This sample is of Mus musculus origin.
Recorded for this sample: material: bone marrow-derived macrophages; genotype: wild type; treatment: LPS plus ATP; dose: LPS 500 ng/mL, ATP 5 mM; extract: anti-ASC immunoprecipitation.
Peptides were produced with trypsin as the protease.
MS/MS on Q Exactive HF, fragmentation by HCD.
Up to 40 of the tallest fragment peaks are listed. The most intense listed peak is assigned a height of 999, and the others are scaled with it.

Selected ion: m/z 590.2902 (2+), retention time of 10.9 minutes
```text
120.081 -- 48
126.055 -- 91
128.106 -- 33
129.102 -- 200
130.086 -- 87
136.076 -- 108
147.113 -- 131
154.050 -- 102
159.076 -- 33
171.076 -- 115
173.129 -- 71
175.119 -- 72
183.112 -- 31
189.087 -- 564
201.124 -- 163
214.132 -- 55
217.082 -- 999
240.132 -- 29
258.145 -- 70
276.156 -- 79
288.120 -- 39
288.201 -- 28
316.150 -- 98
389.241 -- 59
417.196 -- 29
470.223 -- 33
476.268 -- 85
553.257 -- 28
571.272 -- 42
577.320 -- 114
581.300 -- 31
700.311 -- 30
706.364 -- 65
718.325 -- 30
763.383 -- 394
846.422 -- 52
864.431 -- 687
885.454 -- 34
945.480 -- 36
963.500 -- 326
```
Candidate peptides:
  SEVTGETSLEK [99%]
Modifications: none; Molecular formula: C48H82N12O22; Precursor mass error: -0.7 ppm; Bonds covered: 9 of 10; Observed mass: 1178.566 Da
Fragment matches: 129.10 (y1-H2O), 130.09 (y1-NH3), 147.11 (y1), 159.08 (internal TG), 173.13 (internal VT-CO), 183.11 (internal VT-H2O), 189.09 (a2), 201.12 (internal VT), 217.08 (b2), 258.15 (y2-H2O), 276.16 (y2), 288.12 (internal TGE), 316.15 (b3), 389.24 (y3), 417.20 (b4), 476.27 (y4), 577.32 (y5), 706.36 (y6), 763.38 (y7), 846.42 (y8-H2O), 864.43 (y8), 945.48 (y9-H2O), 963.50 (y9)